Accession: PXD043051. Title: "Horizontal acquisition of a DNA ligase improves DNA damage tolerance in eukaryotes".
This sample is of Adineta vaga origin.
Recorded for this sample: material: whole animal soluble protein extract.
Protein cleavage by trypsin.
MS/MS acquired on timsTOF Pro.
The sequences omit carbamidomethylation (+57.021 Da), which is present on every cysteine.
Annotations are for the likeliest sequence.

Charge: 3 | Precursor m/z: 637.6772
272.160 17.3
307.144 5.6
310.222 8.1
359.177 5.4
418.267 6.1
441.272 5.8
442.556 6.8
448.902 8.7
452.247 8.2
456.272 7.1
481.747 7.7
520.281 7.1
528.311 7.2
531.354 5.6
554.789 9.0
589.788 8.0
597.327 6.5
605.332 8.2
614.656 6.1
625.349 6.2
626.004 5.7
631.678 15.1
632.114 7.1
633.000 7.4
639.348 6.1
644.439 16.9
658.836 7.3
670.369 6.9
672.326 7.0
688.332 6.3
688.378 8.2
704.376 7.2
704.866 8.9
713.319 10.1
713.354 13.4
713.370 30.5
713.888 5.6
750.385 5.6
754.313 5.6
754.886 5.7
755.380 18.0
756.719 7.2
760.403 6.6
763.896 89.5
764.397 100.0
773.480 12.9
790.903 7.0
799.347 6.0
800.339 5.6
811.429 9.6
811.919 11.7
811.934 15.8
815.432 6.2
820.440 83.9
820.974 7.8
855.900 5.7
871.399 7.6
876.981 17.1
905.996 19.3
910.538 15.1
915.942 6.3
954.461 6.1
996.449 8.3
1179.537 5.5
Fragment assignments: y4 (418.267), y5 (531.354), y6 (644.439), y7 (773.480), y8 (910.538), y11^2 (605.332), y13^2 (713.370), y14^2 (763.896), y15^2 (820.440), y16^2 (876.981), b3 (272.160), b15^2 (790.903), y13-NH3^2 (704.866), y14-H2O^2 (754.886), y14-NH3^2 (755.380), y15-H2O^2 (811.429), y15-NH3^2 (811.919), prec-H2O^3 (631.678), y14^2 iso1 (764.397), y15-H2O^2 iso1 (811.934)
Best match: TGILTSENNAHEIISLAK - 0.99
Mass error: -0.6 ppm | Share of listed intensity explained: 61% | Backbone bonds with an ion: 11 of 17 | Neutral mass: 1910.010 Da | Order not fixed by the main ion series: T1-G2, S6-E7, N8-A10, L16-K18